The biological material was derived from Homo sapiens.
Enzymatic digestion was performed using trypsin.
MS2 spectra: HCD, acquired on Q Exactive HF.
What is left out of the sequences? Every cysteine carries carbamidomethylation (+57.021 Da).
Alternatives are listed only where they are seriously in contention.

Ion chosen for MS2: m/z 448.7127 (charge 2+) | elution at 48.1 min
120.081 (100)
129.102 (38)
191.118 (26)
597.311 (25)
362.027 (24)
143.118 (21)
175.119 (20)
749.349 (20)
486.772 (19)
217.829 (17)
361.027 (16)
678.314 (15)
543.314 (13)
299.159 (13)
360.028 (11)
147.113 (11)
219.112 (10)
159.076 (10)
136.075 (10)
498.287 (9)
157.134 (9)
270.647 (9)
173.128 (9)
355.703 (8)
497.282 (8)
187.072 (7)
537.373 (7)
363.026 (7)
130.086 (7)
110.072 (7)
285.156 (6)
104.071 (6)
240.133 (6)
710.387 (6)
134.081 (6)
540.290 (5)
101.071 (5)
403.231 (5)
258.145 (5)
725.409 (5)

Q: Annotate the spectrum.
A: 147.113: y1 +K, 678.314: y5, 749.349: y6 +A, 219.112: b2 +FA, 129.102: y1-H2O, 130.086: y1-NH3, 258.145: y2-H2O, 191.118: a2, 120.081: immonium F

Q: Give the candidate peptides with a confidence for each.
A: FAECLEK (90%)